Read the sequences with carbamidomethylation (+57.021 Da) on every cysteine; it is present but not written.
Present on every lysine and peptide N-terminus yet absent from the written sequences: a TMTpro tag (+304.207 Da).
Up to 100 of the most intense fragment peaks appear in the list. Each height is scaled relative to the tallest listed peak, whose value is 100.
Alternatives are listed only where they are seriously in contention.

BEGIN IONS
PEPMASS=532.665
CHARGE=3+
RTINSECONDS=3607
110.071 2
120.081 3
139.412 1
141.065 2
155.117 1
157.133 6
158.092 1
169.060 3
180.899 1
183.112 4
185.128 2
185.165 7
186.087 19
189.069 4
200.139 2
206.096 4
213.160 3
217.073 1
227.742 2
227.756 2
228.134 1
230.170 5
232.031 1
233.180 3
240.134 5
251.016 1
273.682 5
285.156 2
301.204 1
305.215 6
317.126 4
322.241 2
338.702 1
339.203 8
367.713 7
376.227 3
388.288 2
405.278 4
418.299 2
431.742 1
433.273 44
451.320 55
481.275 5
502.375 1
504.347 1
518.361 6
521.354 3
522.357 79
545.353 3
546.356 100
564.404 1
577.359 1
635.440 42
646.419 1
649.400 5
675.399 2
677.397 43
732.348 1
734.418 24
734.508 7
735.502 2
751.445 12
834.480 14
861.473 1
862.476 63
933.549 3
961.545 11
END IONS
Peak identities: 451.320 is y_1; 522.357 is y_2; 635.440 is y_3; 734.508 is y_4; 433.273 is b_1; 546.356 is b_2; 677.397 is b_3; 734.418 is b_4; 862.476 is b_5; 961.545 is b_6; 504.347 is y_2-18; 405.278 is a_1; 518.361 is a_2; 649.400 is a_3; 834.480 is a_5; 933.549 is a_6; 157.133 is internal LA-28; 158.092 is internal GQ-28; 185.128 is internal LA; 185.165 is internal VL-28; 186.087 is internal GQ; 189.069 is internal MG; 200.139 is internal QV-28; 213.160 is internal VL; 228.134 is internal QV; 285.156 is internal GQV; 317.126 is internal MGQ; 305.215 is whole tag
Interpretation: QLMGQVLAK
ID confidence: near certain
Other candidates: -
Mods: only the fixed ones | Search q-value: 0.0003 | Measured neutral mass: 1594.973 Da

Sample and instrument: Origin (species): Homo sapiens. Recorded for this sample: material: cells. The protein sample was treated with trypsin for digestion. The fragmentation method was HCD.